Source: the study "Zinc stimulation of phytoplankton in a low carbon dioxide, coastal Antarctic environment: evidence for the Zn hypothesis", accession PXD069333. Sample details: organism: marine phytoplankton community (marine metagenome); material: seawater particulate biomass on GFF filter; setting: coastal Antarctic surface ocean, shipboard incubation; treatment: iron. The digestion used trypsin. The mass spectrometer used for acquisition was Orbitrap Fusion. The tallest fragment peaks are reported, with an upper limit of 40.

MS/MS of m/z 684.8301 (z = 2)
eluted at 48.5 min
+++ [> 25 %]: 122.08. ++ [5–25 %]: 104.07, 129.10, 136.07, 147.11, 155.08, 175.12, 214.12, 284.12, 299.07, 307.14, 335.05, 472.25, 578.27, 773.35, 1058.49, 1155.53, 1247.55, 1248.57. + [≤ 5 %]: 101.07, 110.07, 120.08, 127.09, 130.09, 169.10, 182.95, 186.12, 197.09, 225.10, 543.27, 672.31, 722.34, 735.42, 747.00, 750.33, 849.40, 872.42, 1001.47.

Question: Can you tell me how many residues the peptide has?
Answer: The peptide has 12 residues.

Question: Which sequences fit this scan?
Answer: VNPGEVTEHVC(+57.02)K (99%)

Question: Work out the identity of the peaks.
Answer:
y1 147.11
y2 307.14
y4 543.27
y5 672.31
y6 773.35
y7 872.42
y8 1001.47
y9 1058.49
y10 1155.53
y10^2+ 578.27
b2 214.12
y1-H2O 129.10
y1-NH3 130.09
b2-NH3 197.09
a2 186.12
internal PGE 284.12
immonium H 110.07

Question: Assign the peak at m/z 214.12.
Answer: What appears at m/z 214.12 is b2, namely the first 2 residues (VN), charge 1+.

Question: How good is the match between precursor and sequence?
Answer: The theoretical value, m/z 684.8325, yields a relative error of -3.4 ppm.

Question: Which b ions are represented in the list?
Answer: b2.

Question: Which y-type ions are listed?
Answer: y1, y2, y4, y5, y6, y7, y8, y9 and y10.